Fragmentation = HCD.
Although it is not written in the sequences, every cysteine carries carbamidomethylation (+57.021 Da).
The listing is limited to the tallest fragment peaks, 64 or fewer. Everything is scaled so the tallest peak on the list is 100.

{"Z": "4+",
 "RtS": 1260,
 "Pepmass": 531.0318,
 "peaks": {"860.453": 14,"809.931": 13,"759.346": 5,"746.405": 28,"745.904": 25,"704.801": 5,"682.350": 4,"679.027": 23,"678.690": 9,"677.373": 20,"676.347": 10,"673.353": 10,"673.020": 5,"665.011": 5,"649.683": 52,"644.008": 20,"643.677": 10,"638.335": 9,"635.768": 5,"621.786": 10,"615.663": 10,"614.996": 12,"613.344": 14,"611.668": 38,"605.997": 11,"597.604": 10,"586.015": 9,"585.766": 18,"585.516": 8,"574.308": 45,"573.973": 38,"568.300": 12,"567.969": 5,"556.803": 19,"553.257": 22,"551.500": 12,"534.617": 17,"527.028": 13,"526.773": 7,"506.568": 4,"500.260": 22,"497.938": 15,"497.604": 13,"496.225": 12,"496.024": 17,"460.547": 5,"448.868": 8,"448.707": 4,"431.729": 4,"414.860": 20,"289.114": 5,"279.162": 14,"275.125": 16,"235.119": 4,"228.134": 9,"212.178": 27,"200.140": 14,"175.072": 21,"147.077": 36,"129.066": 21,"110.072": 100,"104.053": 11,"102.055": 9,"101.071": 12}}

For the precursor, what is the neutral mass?
Using (m/z − 1.00728) × 4, the mass is 2120.098 Da.

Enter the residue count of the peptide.
18 amino acid residues.

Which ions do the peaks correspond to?
431.729: y7++; 500.260: y8++ +H; 556.803: y9++ +L; 613.344: y10++ +L; 677.373: y11++ +Q; 745.904: y12++ +H; 497.604: y12+++; 809.931: y13++ +Q; 860.453: y14++ +T; 573.973: y14+++; 611.668: y15+++ +L; 649.683: y16+++ +N; 678.690: y17+++ +S; 175.072: b2 +SS; 289.114: b3 +N; 147.077: a2; 526.773: parent-NH3++++; 200.140: int. NL-CO; 228.134: int. NL; 101.071: imm. Q; 102.055: imm. E; 110.072: imm. H; 497.938: y12+++ isotope; 527.028: parent-NH3++++ isotope; 574.308: y14+++ isotope; 679.027: y17+++ isotope; 746.405: y12++ isotope

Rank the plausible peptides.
{"SSNLTQHQLLHTGERPFR": "high"}

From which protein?
Zinc finger protein 324A (ZNF324, O75467), residues 437 to 454; it is shared, with other genes numbering 1.

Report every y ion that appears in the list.
y7, y8, y9, y10, y11, y12, y13, y14, y15, y16 and y17.